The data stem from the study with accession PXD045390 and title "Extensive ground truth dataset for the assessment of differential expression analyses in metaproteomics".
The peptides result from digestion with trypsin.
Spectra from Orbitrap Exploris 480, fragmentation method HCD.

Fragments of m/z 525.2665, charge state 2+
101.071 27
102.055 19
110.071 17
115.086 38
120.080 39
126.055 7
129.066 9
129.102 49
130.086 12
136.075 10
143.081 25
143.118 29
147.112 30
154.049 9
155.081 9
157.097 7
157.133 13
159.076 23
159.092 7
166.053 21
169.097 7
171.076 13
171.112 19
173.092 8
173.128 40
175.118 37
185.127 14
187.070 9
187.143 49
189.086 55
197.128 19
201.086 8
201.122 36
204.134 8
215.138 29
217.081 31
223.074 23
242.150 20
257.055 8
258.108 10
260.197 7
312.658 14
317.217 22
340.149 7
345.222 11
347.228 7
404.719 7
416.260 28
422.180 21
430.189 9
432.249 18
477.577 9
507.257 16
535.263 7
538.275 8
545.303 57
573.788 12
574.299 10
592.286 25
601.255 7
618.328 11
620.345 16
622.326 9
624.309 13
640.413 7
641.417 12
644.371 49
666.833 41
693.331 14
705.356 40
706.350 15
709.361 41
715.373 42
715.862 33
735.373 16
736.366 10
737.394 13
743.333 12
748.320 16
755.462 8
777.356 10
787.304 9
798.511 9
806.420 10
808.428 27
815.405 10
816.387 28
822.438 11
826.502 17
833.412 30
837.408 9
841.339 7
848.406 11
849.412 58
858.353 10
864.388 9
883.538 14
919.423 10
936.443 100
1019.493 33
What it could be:
1. ISNDLC(+57.02)SLK, 99%
Modified residues: carbamidomethylation on C6
Chemical formula: C43H76N12O16S
Calculated monoisotopic mass: 1048.5223 Da
Cleavages seen: 8 of 8
Observed mass: 1048.518 Da
Matched peaks: 129.102 y1-H2O | 130.086 y1-NH3 | 147.112 y1 | 173.128 a2 | 201.122 b2 | 260.197 y2 | 347.228 y3 | 430.189 b4 | 507.257 y4 | 620.345 y5 | 735.373 y6 | 849.412 y7 | 919.423 y8-NH3 | 936.443 y8
Likely also present: VANSDEGNAAVEAAVR [z=3] - 171.112 b2 | 175.118 y1 | 345.222 y3 | 416.260 y4 | 545.303 y5 | 644.371 y6 | 858.353 b9